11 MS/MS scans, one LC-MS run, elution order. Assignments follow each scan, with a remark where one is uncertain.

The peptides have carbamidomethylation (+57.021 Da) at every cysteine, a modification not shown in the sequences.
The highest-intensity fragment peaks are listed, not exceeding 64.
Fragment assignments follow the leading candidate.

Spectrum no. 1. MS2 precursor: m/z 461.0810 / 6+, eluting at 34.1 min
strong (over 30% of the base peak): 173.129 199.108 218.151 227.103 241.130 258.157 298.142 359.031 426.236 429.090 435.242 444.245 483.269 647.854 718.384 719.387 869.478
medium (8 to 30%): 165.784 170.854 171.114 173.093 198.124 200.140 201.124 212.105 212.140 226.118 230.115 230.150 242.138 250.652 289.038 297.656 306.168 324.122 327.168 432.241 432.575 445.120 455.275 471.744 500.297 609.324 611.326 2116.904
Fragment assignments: no ion series assigned
Top hit: unknown
Neutral mass: 2760.442 Da

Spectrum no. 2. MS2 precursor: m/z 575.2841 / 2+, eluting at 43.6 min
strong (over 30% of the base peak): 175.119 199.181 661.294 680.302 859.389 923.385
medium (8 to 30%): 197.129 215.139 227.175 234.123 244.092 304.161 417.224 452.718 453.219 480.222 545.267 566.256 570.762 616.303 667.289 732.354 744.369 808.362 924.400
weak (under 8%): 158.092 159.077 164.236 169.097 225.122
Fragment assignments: 175.119 = y1 +R | 480.222 = y4 +AM[Oxidation]S | 680.302 = y6 +AE | 808.362 = y7 +Q | 923.385 = y8 +D | 227.175 = b2 +LI | 158.092 = y1-NH3 | 545.267 = y5-CH4SO | 616.303 = y6-CH4SO | 859.389 = y8-CH4SO | 199.181 = a2 | 244.092 = internal DQ
Top hit: LIDQAEAM[Oxidation]SR [likely, 80%]
Neutral mass: 1148.554 Da

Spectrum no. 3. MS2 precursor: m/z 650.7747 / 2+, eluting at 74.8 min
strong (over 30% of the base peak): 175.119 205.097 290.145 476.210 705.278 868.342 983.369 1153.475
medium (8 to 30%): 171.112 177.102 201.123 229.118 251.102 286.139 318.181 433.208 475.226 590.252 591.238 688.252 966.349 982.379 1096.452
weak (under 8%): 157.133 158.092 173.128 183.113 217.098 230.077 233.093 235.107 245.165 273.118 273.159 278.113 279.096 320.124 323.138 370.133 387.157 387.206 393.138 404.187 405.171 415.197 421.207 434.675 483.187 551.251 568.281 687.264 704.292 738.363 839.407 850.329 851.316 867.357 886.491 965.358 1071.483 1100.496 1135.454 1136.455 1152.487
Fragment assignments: no ion series assigned
Top hit: unassigned
Neutral mass: 1299.535 Da

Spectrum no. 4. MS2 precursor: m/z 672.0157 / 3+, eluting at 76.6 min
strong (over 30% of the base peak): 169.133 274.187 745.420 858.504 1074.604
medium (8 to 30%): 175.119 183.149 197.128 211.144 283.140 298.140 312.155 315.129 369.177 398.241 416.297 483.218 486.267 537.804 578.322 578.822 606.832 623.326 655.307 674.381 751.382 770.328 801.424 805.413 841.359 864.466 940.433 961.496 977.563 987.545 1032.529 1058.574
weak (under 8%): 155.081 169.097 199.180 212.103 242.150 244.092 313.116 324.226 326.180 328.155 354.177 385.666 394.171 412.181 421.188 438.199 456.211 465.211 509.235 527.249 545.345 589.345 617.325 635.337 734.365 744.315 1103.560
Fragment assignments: no ion series assigned
Top hit: unidentified
Neutral mass: 2013.025 Da
Some peaks fit a peptide that may have been co-isolated: AGGPAEIAEELRK (2+, m/z 670.86): 283.140 = b4 | 354.177 = b5 | 416.297 = y3 | 483.218 = b6 | 545.345 = y4 | 674.381 = y5 | 745.420 = y6 | 858.504 = y7 | 987.545 = y8

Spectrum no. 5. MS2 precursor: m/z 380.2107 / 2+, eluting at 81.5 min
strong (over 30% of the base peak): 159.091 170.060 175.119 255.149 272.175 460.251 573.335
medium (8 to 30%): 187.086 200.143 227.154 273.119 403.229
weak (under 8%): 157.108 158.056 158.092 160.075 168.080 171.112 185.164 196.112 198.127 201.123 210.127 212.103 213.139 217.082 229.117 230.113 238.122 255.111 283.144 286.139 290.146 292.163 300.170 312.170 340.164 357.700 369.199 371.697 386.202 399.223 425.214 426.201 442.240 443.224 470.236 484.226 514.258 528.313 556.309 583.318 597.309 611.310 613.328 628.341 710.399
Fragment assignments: 175.119 = y1 +R | 200.143 = b2 +KA | 386.202 = b4 +AD | 514.258 = b5 +Q | 157.108 = y1-H2O | 158.092 = y1-NH3 | 371.697 = precursor-NH3++
Top hit: KAADQAR [unlikely, 10%] or QTAAAAAR [unlikely, 10%] or GEKAQAR [unlikely, 10%]
More than one peptide fits the precursor and some of the fragments.
Neutral mass: 758.407 Da

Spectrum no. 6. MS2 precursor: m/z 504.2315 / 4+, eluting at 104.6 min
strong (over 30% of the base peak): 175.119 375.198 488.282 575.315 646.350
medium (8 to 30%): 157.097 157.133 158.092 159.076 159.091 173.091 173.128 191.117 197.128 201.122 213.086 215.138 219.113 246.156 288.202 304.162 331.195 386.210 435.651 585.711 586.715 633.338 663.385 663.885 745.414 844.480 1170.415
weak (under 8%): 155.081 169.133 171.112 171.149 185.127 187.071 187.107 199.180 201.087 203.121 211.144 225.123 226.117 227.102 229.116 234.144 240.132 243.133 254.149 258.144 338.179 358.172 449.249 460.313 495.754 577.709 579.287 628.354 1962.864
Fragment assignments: no ion series assigned
Top hit: no peptide assigned
Neutral mass: 2012.897 Da

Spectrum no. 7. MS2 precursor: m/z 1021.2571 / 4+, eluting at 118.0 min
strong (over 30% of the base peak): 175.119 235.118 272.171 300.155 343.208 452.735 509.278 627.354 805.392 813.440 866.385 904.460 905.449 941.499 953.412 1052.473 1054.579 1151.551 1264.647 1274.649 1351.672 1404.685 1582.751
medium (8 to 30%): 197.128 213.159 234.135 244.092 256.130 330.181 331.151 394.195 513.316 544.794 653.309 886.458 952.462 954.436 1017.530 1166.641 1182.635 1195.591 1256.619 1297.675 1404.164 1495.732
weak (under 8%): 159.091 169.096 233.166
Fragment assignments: no ion series assigned
Top hit: not identified
Neutral mass: 4080.999 Da

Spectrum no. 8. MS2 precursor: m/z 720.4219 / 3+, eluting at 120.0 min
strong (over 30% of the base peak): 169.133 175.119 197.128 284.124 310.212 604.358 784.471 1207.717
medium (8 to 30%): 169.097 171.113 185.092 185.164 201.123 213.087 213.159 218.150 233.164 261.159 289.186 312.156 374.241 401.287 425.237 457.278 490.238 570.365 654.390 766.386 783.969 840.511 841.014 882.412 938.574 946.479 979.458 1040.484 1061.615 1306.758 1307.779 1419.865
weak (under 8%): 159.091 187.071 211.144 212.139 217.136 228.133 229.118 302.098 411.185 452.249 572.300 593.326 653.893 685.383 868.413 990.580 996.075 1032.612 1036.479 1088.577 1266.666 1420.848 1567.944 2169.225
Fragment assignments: no ion series assigned
Top hit: no reliable match
Neutral mass: 2158.244 Da

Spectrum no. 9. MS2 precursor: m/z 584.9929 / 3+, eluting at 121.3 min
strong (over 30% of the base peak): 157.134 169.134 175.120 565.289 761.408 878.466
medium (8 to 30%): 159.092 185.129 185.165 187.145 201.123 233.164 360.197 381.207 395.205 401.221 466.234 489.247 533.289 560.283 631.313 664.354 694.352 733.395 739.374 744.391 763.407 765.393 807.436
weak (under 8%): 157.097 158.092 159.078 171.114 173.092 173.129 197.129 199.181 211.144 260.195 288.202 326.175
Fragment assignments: no ion series assigned
Top hit: not identified
Neutral mass: 1751.957 Da
Some peaks fit a peptide that may have been co-isolated: ISGHIADLAIPVGFWR (3+, m/z 584.66): 175.120 = y1 | 201.123 = b2 | 395.205 = b4 | 565.289 = y4 | 664.354 = y5 | 694.352 = b7 | 761.408 = y6 | 807.436 = b8

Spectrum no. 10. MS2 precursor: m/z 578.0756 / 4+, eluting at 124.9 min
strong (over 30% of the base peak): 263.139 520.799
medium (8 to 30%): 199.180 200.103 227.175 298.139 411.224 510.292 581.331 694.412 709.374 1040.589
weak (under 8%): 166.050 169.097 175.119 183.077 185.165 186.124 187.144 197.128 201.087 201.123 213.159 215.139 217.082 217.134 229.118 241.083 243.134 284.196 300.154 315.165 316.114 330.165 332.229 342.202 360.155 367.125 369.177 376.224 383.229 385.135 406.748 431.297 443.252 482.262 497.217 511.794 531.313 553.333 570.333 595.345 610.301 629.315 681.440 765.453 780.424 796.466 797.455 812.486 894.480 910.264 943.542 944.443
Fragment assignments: no ion series assigned
Top hit: none found
Neutral mass: 2308.273 Da

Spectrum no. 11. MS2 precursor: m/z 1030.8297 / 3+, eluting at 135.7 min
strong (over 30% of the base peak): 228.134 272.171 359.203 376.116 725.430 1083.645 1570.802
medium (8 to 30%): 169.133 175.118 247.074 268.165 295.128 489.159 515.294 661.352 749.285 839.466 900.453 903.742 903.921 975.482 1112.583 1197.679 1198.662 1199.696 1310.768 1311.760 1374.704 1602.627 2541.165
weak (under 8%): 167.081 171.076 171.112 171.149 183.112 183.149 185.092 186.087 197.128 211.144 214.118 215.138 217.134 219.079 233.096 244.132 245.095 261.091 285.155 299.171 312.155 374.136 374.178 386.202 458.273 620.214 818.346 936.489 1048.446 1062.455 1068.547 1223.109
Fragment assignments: no ion series assigned
Top hit: no peptide assigned
Neutral mass: 3089.467 Da
Some peaks fit a peptide that may have been co-isolated: DMEMLEINPLIVAEGGSLK (2+, m/z 1030.03): 247.074 = b2 | 376.116 = b3 | 661.352 = y7 | 749.285 = b6 | 1083.645 = y11 | 1197.679 = y12 | 1310.768 = y13

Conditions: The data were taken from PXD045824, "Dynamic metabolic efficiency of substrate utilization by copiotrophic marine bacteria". Species in the dataset: Alteromonas macleodii and Ruegeria pomeroyi DSS-3. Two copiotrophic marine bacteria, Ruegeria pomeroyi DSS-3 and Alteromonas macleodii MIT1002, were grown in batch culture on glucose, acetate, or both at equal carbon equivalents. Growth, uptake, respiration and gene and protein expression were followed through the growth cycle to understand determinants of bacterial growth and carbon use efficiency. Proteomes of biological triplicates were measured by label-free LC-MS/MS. Recorded for this sample: strain: DSS-3; material: cells; medium: acetate. Digestion was done with trypsin. The mass spectrometer used for acquisition was Orbitrap Fusion.